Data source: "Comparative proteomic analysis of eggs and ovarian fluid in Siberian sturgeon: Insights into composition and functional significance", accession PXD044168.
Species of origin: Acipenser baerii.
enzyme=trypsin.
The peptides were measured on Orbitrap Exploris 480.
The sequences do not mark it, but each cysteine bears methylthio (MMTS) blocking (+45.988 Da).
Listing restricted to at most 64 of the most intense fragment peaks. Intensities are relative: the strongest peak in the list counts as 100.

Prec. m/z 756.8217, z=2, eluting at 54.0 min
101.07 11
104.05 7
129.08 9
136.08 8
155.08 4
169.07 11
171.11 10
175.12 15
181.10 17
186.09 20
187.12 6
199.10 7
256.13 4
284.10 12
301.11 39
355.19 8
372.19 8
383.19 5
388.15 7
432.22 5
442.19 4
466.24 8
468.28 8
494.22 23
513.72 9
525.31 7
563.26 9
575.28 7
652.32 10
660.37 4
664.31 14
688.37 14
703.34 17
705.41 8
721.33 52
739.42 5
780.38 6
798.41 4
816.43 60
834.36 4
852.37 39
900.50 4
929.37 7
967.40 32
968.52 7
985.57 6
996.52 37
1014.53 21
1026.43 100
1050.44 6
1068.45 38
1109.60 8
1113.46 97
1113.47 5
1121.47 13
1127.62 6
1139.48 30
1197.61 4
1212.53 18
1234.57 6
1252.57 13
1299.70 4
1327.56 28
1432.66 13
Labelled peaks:
y1 +R: 175.12
y3 +YQ: 466.24
y4 +W: 652.32
y5 +Q: 780.38
y6 +C: 929.37
y7 +P: 1026.43
y7²⁺: 513.72
y8 +S: 1113.46
y9 +V: 1212.53
y10 +D: 1327.56
b2 +GQ: 186.09
b3 +D: 301.11
imm. Q: 101.07
imm. Y: 136.08
Possible peptides:
1) GQDVSPCQWYQR	almost certain
Modifications: only the fixed ones
Formula: C64H93N19O20S2
Theoretical neutral mass: 1511.6286 Da
Precursor error: +0.2 ppm
Intensity explained: 37%
Observed mass: 1511.629 Da
Further peaks fit a co-eluting peptide: IPSAVGYQPTLATDMGTMQER (3+, m/z 756.03): y3 432.22, b5 468.28, b6 525.31, y4 563.26, y5 664.31, b7 688.37, y6 721.33, b8 816.43, y7 852.37, y8 967.40, b10 1014.53, y9 1068.45, b11 1127.62, y10 1139.48, y11 1252.57, b13 1299.70